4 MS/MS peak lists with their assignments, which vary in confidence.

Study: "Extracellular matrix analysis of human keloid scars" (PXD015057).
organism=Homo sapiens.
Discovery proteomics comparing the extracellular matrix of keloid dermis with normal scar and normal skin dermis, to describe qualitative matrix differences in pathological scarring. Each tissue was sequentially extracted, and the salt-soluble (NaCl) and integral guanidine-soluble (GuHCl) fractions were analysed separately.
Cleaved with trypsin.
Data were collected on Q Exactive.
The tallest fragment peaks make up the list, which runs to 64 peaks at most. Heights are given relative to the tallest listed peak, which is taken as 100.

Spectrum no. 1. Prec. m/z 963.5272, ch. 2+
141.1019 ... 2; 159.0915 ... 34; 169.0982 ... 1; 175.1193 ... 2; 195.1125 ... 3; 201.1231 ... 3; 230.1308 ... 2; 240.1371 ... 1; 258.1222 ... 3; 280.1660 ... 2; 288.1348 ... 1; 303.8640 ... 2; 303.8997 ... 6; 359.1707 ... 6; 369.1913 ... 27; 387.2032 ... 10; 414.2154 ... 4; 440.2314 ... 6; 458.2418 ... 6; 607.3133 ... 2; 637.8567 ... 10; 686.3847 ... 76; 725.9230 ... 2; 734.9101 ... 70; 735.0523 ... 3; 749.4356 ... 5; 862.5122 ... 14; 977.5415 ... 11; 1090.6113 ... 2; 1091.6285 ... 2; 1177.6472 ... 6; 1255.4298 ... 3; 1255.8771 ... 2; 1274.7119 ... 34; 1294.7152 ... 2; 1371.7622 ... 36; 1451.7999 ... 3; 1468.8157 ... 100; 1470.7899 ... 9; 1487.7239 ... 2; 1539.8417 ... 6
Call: VTWAPPPSIDLTNFLVR (confidence 99%)
PTMs: none
Molecular formula: C91H140N22O24
Mass error: -0.6 ppm
Share of listed intensity explained: 91%
Bonds covered: 10 of 16
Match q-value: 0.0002
Observed mass: 1925.040 Da
What each peak is: 141.1019: internal AP-CO | 159.0915: Imm-W | 169.0982: internal AP | 175.1193: y(1) | 195.1125: internal PP | 201.1231: b(2) | 230.1308: internal WA-CO | 258.1222: internal WA | 288.1348: internal TW | 359.1707: internal TWA | 369.1913: b(3)-H2O | 387.2032: b(3) | 440.2314: b(4)-H2O | 458.2418: b(4) | 637.8567: y(11) 2+ | 686.3847: y(12) 2+ | 734.9101: y(13) 2+ | 749.4356: y(6) | 862.5122: y(7) | 977.5415: y(8) | 1090.6113: y(9) | 1274.7119: y(11) | 1371.7622: y(12) | 1451.7999: y(13)-NH3 | 1468.8157: y(13) | 1539.8417: y(14)

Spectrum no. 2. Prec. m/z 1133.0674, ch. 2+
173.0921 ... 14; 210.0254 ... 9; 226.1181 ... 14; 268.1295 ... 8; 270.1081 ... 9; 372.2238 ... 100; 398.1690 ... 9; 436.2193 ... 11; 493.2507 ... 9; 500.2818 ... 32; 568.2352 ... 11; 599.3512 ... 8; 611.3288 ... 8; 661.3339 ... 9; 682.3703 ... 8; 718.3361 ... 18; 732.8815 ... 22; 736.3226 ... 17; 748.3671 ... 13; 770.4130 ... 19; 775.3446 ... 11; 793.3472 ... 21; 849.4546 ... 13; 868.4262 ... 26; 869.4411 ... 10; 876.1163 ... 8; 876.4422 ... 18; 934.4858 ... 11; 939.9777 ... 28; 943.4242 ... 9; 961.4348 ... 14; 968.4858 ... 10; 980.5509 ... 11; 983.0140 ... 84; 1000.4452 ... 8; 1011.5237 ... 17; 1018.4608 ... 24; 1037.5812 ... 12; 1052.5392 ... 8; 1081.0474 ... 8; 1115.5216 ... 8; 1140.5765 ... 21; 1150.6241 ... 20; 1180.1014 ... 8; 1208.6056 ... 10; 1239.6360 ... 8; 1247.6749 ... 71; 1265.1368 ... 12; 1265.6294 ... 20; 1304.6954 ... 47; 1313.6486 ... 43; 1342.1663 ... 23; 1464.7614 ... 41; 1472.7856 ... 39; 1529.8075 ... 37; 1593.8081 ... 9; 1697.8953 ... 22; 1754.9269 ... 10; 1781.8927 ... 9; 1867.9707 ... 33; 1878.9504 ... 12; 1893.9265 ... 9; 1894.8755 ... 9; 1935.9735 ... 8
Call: ANKYDGSGQIAMTTNLLSQPR (confidence 55%)
Observed mass: 2264.120 Da
What each peak is: 736.3226: b(7) | 775.3446: b(8)-H2O | 793.3472: b(8) | 1472.7856: y(13) | 1529.8075: y(14)

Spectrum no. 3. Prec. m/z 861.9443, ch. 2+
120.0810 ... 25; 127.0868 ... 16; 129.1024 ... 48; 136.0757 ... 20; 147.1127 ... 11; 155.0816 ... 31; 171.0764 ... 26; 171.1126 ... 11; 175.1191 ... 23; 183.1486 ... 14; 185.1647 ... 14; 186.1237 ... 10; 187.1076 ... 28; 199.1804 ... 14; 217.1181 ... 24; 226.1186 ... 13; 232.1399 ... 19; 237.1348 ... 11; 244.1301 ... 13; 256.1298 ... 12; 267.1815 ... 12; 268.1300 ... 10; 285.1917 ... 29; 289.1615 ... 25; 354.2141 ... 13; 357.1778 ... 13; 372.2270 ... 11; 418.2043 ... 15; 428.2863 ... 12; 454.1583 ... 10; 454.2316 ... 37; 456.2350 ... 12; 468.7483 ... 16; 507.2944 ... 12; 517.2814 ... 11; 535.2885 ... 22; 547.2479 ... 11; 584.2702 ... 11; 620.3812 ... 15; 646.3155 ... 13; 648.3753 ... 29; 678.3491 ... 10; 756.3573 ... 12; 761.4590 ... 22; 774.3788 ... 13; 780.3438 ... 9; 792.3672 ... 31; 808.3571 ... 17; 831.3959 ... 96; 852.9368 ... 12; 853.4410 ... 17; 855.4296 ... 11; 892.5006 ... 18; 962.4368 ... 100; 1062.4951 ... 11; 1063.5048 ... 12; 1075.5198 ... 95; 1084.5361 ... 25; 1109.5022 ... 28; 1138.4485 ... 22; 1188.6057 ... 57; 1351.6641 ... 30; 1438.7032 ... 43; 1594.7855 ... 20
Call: KGVSYLLMGQVEENR (confidence 99%)
PTMs: none
Molecular formula: C74H123N21O24S
Mass error: -1.7 ppm
Share of listed intensity explained: 61%
Bonds covered: 14 of 14
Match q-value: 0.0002
Observed mass: 1721.874 Da
What each peak is: 136.0757: Imm-Y | 175.1191: y(1) | 186.1237: b(2) | 187.1076: internal VS | 226.1186: internal GVS-H2O | 244.1301: internal GVS | 267.1815: b(3)-H2O | 285.1917: b(3) | 289.1615: y(2) | 354.2141: b(4)-H2O | 357.1778: internal QVE | 372.2270: b(4) | 418.2043: y(3) | 507.2944: a(5) | 517.2814: b(5)-H2O | 535.2885: b(5) | 547.2479: y(4) | 620.3812: a(6) | 646.3155: y(5) | 648.3753: b(6) | 756.3573: y(6)-H2O | 761.4590: b(7) | 774.3788: y(6) | 831.3959: y(7) | 852.9368: parent-H2O 2+ | 853.4410: parent-NH3 2+ | 892.5006: b(8) | 962.4368: y(8) | 1075.5198: y(9) | 1188.6057: y(10) | 1351.6641: y(11) | 1438.7032: y(12) | 1594.7855: y(14)

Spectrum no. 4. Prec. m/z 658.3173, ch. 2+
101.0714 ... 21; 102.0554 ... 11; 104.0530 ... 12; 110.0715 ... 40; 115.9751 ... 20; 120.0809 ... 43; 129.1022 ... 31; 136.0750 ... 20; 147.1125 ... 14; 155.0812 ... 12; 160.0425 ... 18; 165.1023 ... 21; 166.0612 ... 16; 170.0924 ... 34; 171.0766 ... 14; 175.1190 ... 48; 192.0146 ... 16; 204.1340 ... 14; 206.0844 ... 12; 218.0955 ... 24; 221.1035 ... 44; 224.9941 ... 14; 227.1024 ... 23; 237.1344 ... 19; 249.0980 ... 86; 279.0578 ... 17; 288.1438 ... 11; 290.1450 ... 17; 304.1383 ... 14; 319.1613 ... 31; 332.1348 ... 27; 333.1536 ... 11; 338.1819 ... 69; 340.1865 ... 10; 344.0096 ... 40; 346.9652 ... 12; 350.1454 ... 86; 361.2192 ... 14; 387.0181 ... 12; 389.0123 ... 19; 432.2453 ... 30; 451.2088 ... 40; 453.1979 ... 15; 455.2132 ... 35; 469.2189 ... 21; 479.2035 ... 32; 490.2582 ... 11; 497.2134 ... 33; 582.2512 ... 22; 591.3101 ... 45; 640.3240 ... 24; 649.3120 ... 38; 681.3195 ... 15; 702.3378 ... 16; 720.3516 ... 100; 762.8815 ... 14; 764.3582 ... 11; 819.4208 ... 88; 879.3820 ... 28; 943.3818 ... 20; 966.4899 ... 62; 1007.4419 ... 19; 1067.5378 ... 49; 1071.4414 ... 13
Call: (pyro)-QHTFVETESVR (confidence 99%)
PTMs: cyclisation to pyroglutamate on the N-terminus
Molecular formula: C57H86N16O20
Mass error: -0.3 ppm
Share of listed intensity explained: 51%
Bonds covered: 8 of 10
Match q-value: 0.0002
Observed mass: 1314.620 Da
What each peak is: 101.0714: Imm-Q | 102.0554: Imm-E | 110.0715: Imm-H | 120.0809: Imm-F | 175.1190: y(1) | 221.1035: a(2) | 249.0980: b(2) | 332.1348: b(3)-H2O | 350.1454: b(3) | 361.2192: y(3) | 469.2189: a(4) | 479.2035: b(4)-H2O | 490.2582: y(4) | 497.2134: b(4) | 591.3101: y(5) | 649.3120: parent-H2O 2+ | 702.3378: y(6)-H2O | 720.3516: y(6) | 819.4208: y(7) | 966.4899: y(8) | 1067.5378: y(9)
Likely interfering peptide: NMQDM(ox)VEDYR, charge 2, m/z 658.76; its peaks: 338.1819: y(2) | 582.2512: y(4) | 681.3195: y(5) | 943.3818: y(7) | 1071.4414: y(8)